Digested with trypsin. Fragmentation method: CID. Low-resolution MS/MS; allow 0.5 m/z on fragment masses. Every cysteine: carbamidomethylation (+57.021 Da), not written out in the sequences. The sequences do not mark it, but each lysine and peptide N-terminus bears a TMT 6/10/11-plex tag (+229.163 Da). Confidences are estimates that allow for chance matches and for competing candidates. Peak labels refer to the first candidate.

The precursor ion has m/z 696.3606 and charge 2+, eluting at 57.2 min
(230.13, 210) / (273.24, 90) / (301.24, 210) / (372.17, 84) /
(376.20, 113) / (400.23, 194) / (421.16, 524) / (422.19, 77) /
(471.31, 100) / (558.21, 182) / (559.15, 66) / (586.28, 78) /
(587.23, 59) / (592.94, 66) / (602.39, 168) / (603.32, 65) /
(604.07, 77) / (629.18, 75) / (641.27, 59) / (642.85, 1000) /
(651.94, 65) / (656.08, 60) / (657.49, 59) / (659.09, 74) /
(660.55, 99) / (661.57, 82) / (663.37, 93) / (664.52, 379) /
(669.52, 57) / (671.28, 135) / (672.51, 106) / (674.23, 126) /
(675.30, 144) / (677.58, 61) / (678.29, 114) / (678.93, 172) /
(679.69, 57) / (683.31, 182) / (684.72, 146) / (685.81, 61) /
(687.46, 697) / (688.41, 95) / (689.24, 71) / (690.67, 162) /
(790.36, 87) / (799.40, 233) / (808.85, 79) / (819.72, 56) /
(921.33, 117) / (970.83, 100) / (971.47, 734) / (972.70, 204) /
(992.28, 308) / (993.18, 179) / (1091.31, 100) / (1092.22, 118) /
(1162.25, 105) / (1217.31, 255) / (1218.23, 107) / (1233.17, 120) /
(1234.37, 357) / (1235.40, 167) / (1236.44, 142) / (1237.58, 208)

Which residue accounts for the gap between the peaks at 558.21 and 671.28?
Between the peaks lies a gap of 113.07, matching leucine or isoleucine (L/I), for which the residue mass is 113.08.

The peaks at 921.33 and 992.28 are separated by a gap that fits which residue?
The difference is 70.95, which corresponds to alanine (A), residue mass 71.04.

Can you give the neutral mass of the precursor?
1390.707 Da [(m/z − 1.00728) × 2].

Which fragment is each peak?
y3 (421.16), y8 (921.33), y9 (992.28), y10 (1091.31), b1 (301.24), b2 (400.23), b3 (471.31), b4 (558.21), b5 (671.28), b6 (799.40), b8 (971.47), a1 (273.24), a2 (372.17), precursor-H2O 2+ (687.46), y3 isotope (422.19), b4 isotope (559.15), y9 isotope (993.18)

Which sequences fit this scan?
1. AVASLQGDMDR - almost certain

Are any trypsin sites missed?
None present.

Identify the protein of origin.
Zinc finger MYND domain-containing protein 11 (Zmynd11, Q8R5C8, Mus musculus), residues 516 to 526.

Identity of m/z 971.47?
Identity of m/z 971.47: b8 - the first 8 residues (AVASLQGD), charge 1+.

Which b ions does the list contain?
b1, b2, b3, b4, b5, b6 and b8.